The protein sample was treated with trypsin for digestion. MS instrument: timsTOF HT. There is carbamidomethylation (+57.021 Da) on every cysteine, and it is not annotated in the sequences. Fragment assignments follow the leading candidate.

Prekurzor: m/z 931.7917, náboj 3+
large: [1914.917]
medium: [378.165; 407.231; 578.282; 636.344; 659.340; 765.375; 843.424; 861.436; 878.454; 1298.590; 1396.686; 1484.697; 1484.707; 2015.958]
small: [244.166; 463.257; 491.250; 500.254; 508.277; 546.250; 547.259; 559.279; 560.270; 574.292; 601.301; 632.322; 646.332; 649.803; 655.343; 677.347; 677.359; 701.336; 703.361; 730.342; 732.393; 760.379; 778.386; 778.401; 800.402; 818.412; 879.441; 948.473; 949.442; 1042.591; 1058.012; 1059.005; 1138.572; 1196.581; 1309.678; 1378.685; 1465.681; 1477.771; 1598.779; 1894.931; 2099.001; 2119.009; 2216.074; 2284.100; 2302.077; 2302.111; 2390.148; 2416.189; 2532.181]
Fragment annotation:
y16: 1914.917
b8-H2O: 861.436
b6-H2O: 659.340
y17: 2015.958
y6: 765.375
y10: 1298.590
y7: 878.454
y12: 1484.697
b3: 378.165
y3: 407.231
b13: 1396.686
y5: 636.344
b5: 578.282
b11: 1196.581
y4: 508.277
y19: 2216.074
b4: 491.250
b6: 677.347
b7-H2O: 760.379
y18++: 1059.005
y10++: 649.803
y2: 244.166
b13-H2O: 1378.685
b22-H2O: 2532.181
b14-H2O: 1477.771
b8: 879.441
b5-H2O: 560.270
y16-NH3++: 949.442
b7: 778.401
y18-H2O: 2099.001
a4: 463.257
b12: 1309.678
y21: 2416.189
Peptide: VDYLSVTTPYGISVSDW[Dioxidation]IEQTYPK
Assignment confidence: 0.85
Also possible: another sequence or form (0.15)
Chemical formula: C128H189N27O43; Theoretical neutral mass: 2792.3433 Da; Mass error: +3.6 ppm; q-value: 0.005; Neutral mass: 2792.353 Da; Residues whose order the peaks leave open: V1-Y3, P9-G11, S15-W17, P23-K24